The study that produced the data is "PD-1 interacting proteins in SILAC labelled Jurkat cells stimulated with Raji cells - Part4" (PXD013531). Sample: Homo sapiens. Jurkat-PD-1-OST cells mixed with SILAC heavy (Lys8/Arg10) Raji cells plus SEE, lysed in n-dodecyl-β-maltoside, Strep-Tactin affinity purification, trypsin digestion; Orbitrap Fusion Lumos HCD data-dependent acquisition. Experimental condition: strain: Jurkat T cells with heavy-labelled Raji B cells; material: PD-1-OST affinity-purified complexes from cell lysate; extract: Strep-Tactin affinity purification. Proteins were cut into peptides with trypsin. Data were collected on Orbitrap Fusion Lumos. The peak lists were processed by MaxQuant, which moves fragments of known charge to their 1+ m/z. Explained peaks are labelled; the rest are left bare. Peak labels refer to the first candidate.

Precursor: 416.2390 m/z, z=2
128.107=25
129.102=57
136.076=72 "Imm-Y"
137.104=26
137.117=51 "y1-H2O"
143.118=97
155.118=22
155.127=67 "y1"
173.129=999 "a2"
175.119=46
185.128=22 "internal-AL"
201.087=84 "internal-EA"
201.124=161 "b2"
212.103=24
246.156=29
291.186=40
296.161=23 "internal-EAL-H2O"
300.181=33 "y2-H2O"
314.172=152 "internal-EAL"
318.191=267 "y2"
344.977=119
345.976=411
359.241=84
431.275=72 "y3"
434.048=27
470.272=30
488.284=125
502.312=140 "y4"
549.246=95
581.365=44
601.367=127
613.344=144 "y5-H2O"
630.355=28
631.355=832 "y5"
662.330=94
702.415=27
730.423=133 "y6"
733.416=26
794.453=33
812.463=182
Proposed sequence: TVEALYK[+8.0142]
Certainty: 99%
Precursor error: +0.6 ppm
Organism: Homo sapiens
Residues whose order the peaks leave open: none